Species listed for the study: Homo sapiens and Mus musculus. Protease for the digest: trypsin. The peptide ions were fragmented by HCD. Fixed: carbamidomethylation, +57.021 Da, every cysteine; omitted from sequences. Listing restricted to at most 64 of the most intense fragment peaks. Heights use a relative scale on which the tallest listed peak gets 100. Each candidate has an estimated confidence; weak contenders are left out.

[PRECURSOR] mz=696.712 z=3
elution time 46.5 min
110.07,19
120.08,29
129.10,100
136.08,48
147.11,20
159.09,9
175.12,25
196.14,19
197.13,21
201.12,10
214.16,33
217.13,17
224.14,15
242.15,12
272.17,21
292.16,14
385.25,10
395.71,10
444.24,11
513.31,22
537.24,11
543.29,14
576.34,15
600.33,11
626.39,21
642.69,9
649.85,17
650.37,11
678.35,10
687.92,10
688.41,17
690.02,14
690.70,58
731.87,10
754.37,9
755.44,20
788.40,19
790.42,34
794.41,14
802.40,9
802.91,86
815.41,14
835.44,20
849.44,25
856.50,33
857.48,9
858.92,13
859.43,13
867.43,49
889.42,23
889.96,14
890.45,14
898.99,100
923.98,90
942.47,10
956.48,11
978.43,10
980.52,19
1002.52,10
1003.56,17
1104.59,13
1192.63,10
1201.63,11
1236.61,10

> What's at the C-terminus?
Arginine [R].

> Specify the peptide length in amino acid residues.
Its length is 17 residues.

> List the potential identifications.
YKVERNPPTFTELQLPR, firm, 98%

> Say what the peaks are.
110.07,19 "n/a"
120.08,29 "immonium F"
129.10,100 "n/a"
136.08,48 "immonium Y"
147.11,20 "n/a"
159.09,9 "n/a"
175.12,25 "y1"
196.14,19 "n/a"
197.13,21 "n/a"
201.12,10 "n/a"
214.16,33 "LQ-CO internal"
217.13,17 "n/a"
224.14,15 "n/a"
242.15,12 "LQ internal"
272.17,21 "y2"
292.16,14 "b2"
385.25,10 "y3"
395.71,10 "b6++"
444.24,11 "b7++"
513.31,22 "y4"
537.24,11 "n/a"
543.29,14 "b9++"
576.34,15 "n/a"
600.33,11 "n/a"
626.39,21 "y5"
642.69,9 "n/a"
649.85,17 "y11++"
650.37,11 "n/a"
678.35,10 "n/a"
687.92,10 "n/a"
688.41,17 "n/a"
690.02,14 "n/a"
690.70,58 "parent-H2O+++"
731.87,10 "b12++"
754.37,9 "n/a"
755.44,20 "y6"
788.40,19 "b13++"
790.42,34 "b6"
794.41,14 "n/a"
802.40,9 "n/a"
802.91,86 "n/a"
815.41,14 "n/a"
835.44,20 "n/a"
849.44,25 "y14++"
856.50,33 "y7"
857.48,9 "n/a"
858.92,13 "n/a"
859.43,13 "n/a"
867.43,49 "n/a"
889.42,23 "n/a"
889.96,14 "n/a"
890.45,14 "n/a"
898.99,100 "y15++"
923.98,90 "n/a"
942.47,10 "n/a"
956.48,11 "n/a"
978.43,10 "n/a"
980.52,19 "n/a"
1002.52,10 "n/a"
1003.56,17 "y8"
1104.59,13 "y9"
1192.63,10 "n/a"
1201.63,11 "n/a"
1236.61,10 "n/a"

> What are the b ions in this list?
b2, b6, b7, b9, b12 and b13.

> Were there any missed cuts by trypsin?
Missed after K2 and R5; count 2.

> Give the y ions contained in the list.
y1, y2, y3, y4, y5, y6, y7, y8, y9, y11, y14 and y15.

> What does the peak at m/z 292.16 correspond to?
The ion at m/z 292.16 is b2, corresponding to the first 2 residues (YK), charge 1+.